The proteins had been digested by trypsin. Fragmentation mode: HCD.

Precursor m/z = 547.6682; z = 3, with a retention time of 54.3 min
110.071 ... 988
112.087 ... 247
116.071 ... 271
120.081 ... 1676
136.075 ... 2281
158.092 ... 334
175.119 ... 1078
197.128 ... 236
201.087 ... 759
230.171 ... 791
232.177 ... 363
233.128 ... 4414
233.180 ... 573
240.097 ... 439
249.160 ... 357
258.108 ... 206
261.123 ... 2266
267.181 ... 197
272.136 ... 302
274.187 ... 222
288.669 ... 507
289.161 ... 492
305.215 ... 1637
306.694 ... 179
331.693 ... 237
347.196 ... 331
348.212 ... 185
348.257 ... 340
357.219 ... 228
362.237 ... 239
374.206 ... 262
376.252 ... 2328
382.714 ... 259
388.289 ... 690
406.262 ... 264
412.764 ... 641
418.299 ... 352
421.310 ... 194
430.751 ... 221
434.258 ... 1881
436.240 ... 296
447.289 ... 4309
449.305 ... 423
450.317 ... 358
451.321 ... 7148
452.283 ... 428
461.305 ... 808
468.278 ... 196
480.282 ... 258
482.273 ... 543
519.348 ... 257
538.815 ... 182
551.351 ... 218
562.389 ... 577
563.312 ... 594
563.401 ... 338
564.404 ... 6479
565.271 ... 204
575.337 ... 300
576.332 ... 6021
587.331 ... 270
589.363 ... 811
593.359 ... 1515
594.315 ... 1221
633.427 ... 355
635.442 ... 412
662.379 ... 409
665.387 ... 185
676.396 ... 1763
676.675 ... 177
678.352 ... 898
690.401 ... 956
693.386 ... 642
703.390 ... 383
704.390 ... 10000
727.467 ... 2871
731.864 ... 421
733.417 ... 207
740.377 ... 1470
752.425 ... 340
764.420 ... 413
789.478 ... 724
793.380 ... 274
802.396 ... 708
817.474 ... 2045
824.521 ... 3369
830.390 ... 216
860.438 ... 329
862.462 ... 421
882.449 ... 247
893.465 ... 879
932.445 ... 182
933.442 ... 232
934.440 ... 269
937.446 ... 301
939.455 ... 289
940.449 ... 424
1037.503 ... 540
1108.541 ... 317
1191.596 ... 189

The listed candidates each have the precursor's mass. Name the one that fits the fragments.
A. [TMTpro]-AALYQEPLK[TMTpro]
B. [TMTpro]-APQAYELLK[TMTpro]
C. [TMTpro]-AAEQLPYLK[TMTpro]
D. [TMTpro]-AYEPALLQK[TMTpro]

The peptide is [TMTpro]-AAEQLPYLK[TMTpro] (C).

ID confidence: 0.99
Ion assignments: 451.32 [y1]; 564.40 [y2]; 727.47 [y3]; 824.52 [y4]; 412.76 [y4(2+)]; 376.25 [b1]; 447.29 [b2]; 576.33 [b3]; 704.39 [b4]; 817.47 [b5]; 348.26 [a1]; 676.40 [a4]; 789.48 [a5]; 201.09 [internal AE]; 233.13 [internal PY-CO]; 240.10 [internal EQ-H2O]; 258.11 [internal EQ]; 261.12 [internal PY]; 374.21 [internal LPY]; 136.08 [imm Y]; 305.22 [cleaved tag]